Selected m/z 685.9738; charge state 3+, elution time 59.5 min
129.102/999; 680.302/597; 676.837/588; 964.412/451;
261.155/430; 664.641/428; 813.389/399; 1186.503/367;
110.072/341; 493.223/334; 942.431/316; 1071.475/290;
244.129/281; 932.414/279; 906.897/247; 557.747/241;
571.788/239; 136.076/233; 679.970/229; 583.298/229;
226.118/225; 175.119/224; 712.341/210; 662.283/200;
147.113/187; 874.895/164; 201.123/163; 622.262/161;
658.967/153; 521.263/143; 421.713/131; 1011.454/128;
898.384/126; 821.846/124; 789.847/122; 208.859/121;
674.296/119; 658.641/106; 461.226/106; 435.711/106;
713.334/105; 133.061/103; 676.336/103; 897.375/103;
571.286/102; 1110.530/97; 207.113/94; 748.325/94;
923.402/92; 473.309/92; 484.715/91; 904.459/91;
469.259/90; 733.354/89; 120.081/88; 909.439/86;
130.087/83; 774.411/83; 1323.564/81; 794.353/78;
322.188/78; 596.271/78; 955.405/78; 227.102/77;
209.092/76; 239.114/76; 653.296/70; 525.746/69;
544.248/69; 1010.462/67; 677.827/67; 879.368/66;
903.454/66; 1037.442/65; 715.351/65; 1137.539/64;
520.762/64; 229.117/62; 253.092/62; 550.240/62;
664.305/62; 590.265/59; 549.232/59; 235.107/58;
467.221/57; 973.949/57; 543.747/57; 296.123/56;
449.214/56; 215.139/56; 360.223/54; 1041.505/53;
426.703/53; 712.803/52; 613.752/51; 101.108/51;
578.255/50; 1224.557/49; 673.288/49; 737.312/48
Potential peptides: {"KDGLM[+15.9949]ATHDEETENFFR": "99%"}
PTMs: oxidation on M5
Elemental formula: C87H130N24O32S
Calculated mass: 2054.9004 Da
Explained intensity: 54%
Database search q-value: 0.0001
Measured neutral mass: 2054.900 Da
Fragment matches: 101.108 a(1), 110.072 immonium H, 120.081 immonium F, 175.119 y(1), 226.118 b(2)-18, 227.102 b(2)-17, 239.114 internal TH, 244.129 b(2), 253.092 internal HD, 322.188 y(2), 426.703 b(8)-18^2+, 435.711 b(8)^2+, 469.259 y(3), 484.715 b(9)-17^2+, 493.223 b(9)^2+, 544.248 b(5)-17, 549.232 b(10)-17^2+, 557.747 b(10)^2+, 583.298 y(4), 613.752 b(11)-17^2+, 622.262 b(11)^2+, 662.283 y(10)^2+, 664.641 p-64^3+, 679.970 p-18^3+, 680.302 p-17^3+, 712.341 y(5), 712.803 y(11)^2+, 715.351 b(7)-18, 733.354 b(7), 737.312 b(13)^2+, 748.325 y(12)^2+, 789.847 y(13)-64^2+, 813.389 y(6), 821.846 y(13)^2+, 874.895 y(15)-64^2+, 898.384 y(15)-17^2+, 906.897 y(15)^2+, 932.414 y(16)-64^2+, 942.431 y(7), 955.405 y(16)-18^2+, 964.412 y(16)^2+, 1071.475 y(8), 1186.503 y(9), 1323.564 y(10)
Another precursor seems to contribute: EVTHEWDLVNK (2+), giving 147.113 y(1), 229.117 b(2), 261.155 y(2), 360.223 y(3), 467.221 b(4), 473.309 y(4), 596.271 b(5), 774.411 y(6), 897.375 b(7), 903.454 y(7), 1010.462 b(8)

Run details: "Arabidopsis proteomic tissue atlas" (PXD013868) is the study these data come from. Origin (species): Arabidopsis thaliana. The sample: strain: Columbia-0; genotype: wild type. The digestion used trypsin. Instrument used: Q Exactive HF. Fragmentation used: HCD.